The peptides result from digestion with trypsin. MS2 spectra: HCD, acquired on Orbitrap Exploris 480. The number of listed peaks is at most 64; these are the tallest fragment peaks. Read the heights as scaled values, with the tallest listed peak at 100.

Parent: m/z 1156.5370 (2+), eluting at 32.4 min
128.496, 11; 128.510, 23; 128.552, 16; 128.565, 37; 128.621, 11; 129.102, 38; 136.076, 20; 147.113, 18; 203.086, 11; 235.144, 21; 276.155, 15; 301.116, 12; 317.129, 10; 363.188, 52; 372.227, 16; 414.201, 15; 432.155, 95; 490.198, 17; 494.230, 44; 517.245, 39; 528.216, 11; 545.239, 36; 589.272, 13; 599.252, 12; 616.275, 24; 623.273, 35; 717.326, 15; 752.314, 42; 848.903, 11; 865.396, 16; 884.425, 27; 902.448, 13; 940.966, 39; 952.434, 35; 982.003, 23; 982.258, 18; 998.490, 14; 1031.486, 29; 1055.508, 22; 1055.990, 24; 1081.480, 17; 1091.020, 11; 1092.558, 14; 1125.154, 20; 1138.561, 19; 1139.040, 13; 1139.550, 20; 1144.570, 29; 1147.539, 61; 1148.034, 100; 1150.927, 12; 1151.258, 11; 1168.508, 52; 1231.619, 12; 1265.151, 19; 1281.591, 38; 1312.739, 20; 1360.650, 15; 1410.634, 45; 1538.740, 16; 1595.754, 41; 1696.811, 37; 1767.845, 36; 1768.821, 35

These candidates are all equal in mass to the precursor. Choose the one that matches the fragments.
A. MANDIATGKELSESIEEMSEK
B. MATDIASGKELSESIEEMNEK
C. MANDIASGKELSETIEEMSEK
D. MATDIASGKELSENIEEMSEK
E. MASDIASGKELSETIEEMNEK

Chosen: A (MANDIATGKELSESIEEMSEK).

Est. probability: 0.99
What each peak is: y1-18 129.102; y1 147.113; b2 203.086; y2 276.155; int. AND 301.116; b3 317.129; y3 363.188; int. ANDI 414.201; b4 432.155; y4 494.230; a5 517.245; b5-17 528.216; b5 545.239; b6-17 599.252; b6 616.275; y5 623.273; b7 717.326; y6 752.314; y15^2 848.903; y7 865.396; y16^2 884.425; b9 902.448; y17^2 940.966; y8 952.434; y18^2 998.490; b10 1031.486; y19^2 1055.508; y9 1081.480; y20^2 1091.020; b11 1144.570; parent-18^2 1147.539; parent-17^2 1148.034; y10 1168.508; y11 1281.591; b13 1360.650; y12 1410.634; y13 1538.740; y14 1595.754; y15 1696.811; y16 1767.845